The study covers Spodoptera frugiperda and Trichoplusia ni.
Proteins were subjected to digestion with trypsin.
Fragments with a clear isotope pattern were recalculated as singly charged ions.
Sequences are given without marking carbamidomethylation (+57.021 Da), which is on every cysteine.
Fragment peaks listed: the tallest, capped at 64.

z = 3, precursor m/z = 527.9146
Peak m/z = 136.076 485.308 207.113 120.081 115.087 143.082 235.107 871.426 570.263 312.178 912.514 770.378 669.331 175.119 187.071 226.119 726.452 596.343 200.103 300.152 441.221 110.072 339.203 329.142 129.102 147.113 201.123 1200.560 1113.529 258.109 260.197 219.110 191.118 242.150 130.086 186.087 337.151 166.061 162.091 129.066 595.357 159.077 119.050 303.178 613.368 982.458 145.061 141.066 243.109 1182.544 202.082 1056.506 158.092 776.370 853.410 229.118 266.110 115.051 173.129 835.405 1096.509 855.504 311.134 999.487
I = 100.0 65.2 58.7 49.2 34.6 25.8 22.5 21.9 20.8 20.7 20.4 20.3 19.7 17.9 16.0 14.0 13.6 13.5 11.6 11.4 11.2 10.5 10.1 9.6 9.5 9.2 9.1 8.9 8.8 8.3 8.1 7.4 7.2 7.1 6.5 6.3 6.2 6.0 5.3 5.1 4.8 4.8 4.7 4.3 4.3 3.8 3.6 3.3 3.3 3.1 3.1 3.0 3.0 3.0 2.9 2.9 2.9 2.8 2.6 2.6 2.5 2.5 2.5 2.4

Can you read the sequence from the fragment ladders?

The precursor is at m/z 527.9146, its charge is 3+, and its neutral mass is 1580.722 Da.

y series | from C-terminus | start H2O + H+ (19.018):
y1 175.119: +156.101 = R
y2 312.178: +137.059 = H
y3 441.221: +129.043 = E
y4 570.263: +129.042 = E
y5 669.331: +99.068 = V
y6 770.378: +101.047 = T
y7 871.426: +101.048 = T
y8 999.487: +128.061 = Q
y9 1056.506: +57.019 = G
y10 1113.529: +57.023 = G
y11 1200.560: +87.031 = S
End of the y ladder to MH+: 381.17 = a gap (residues unknown)

Combined: [381.17 Da]SGGQTTVEEHR. These steps give only the mass of each gap.

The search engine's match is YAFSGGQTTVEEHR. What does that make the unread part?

381.17 = YAF (calculated 381.169)
Total: 1580.722 Da calculated, 1580.722 Da from the precursor.

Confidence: 0.99
Matched peaks:
m/z 110.072: imm(H)
m/z 115.051: internal GG
m/z 120.081: imm(F)
m/z 136.076: imm(Y)
m/z 145.061: internal SG
m/z 158.092: y1-NH3
m/z 173.129: internal TV-CO
m/z 175.119: y1
m/z 186.087: internal GQ
m/z 201.123: internal TV
m/z 202.082: internal SGG
m/z 207.113: a2
m/z 229.118: internal VE
m/z 235.107: b2
m/z 243.109: internal GGQ
m/z 312.178: y2
m/z 441.221: y3
m/z 570.263: y4
m/z 669.331: y5
m/z 770.378: y6
m/z 853.410: y7-H2O
m/z 871.426: y7
m/z 982.458: y8-NH3
m/z 999.487: y8
m/z 1056.506: y9
m/z 1096.509: y10-NH3
m/z 1113.529: y10
m/z 1182.544: y11-H2O
m/z 1200.560: y11